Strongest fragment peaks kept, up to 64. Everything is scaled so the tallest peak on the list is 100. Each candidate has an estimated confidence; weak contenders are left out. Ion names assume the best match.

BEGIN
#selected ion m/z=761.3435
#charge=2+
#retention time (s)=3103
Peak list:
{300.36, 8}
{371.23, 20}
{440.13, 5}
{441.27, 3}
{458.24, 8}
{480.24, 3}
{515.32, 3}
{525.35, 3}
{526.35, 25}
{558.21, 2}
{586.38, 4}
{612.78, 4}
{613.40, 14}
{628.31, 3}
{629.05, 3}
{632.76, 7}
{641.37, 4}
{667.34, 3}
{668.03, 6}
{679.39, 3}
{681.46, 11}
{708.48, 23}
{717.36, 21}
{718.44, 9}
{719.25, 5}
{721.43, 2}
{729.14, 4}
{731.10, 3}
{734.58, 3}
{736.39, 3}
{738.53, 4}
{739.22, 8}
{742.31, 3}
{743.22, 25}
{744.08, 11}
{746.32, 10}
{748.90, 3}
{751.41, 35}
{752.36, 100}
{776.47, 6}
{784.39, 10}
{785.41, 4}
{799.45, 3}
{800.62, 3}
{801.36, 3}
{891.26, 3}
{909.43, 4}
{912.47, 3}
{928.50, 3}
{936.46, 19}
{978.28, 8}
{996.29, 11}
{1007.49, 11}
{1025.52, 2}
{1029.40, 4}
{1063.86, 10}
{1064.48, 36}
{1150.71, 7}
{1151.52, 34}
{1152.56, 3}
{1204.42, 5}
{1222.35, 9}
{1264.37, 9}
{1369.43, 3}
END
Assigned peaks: 300.36: y2; 526.35: y4; 613.40: y5; 776.47: y6; 936.46: y7; 1007.49: y8; 1064.48: y9; 1151.52: y10; 681.46: y12++; 371.23: b3; 458.24: b4; 515.32: b5; 586.38: b6; 746.32: b7; 909.43: b8; 996.29: b9; 1204.42: b11-H2O; 752.36: precursor-H2O++; 1152.56: y10 isotope
Likeliest peptide: C[Carbamidomethyl]PLSGAC[Carbamidomethyl]YSPEFK[Label:13C(6)] - 99%
PTMs: carbamidomethylation on C1, carbamidomethylation on C7 and a heavy SILAC label on K13
Precursor mass error: -0.7 ppm
Matched intensity: 53%
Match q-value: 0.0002
Protein match: Coatomer subunit alpha (Copa, Q8CIE6)
Protein positions: 1185-1197
Protein's organism: Mus musculus
Observed mass: 1520.672 Da
Residues the ladder does not order: P2-L3, P10-E11, F12-K13

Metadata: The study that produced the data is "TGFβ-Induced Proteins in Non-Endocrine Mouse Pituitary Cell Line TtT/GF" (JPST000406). Origin (species): Mus musculus. The sample: strain: TtT/GF; material: cultured cells; silac mix: vehicle (light) and TGFβ (heavy); fraction: fraction 8. Digested with trypsin. Instrument | LTQ Orbitrap. Fragment tolerance: 0.5 m/z.